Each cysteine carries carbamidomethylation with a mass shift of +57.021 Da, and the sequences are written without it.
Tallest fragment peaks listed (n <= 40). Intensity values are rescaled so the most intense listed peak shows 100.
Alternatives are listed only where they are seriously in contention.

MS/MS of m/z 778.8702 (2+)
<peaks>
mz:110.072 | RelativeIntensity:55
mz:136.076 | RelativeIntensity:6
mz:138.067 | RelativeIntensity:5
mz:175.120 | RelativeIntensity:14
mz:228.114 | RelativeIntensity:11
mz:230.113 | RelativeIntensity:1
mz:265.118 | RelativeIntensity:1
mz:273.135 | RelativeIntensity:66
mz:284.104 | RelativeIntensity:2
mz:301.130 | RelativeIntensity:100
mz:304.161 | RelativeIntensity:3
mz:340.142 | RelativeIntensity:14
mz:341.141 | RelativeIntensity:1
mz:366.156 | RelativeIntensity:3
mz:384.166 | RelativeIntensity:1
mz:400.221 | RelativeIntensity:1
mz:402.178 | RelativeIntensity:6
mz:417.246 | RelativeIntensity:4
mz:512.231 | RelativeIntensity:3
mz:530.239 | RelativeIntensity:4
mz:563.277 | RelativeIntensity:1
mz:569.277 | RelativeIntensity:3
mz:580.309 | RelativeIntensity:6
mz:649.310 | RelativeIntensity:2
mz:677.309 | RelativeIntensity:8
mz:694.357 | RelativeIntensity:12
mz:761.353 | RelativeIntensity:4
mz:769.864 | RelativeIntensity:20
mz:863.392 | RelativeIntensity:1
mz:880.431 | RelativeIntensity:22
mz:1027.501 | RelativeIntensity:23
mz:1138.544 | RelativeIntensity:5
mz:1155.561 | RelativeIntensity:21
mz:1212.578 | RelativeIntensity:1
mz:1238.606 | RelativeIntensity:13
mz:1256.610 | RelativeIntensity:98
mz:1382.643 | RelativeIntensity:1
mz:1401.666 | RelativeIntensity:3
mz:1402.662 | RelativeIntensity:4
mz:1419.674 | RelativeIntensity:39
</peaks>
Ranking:
- HYTQFWNYLER, probability 0.99
Mods: none
Formula: C74H97N19O19
Monoisotopic mass: 1555.7208 Da
Bond coverage: 10 of 10
Protein match: Tumor necrosis factor receptor superfamily member 6B (TNFRSF6B, O95407)
Protein's organism: Homo sapiens
Neutral mass: 1555.726 Da
Order not shown by the fragments: none
What each peak is: imm(H) at 110.07, imm(Y) at 136.08, y1+ at 175.12, int TQ at 230.11, int YT at 265.12, a2+ at 273.14, b2+ at 301.13, y2+ at 304.16, b3-H2O+ at 384.17, y3-NH3+ at 400.22, b3+ at 402.18, y3+ at 417.25, b4-H2O+ at 512.23, b4+ at 530.24, y4-NH3+ at 563.28, y8-H2O++ at 569.28, y4+ at 580.31, a5+ at 649.31, b5+ at 677.31, y5+ at 694.36, precursor-H2O++ at 769.86, b6+ at 863.39, y6+ at 880.43, y7+ at 1027.50, y8-NH3+ at 1138.54, y8+ at 1155.56, y9-H2O+ at 1238.61, y9+ at 1256.61, b10+ at 1382.64, y10-H2O+ at 1401.67, y10-NH3+ at 1402.66, y10+ at 1419.67

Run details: Organism of origin: Homo sapiens. Digestion enzyme: trypsin. Fragmentation by HCD.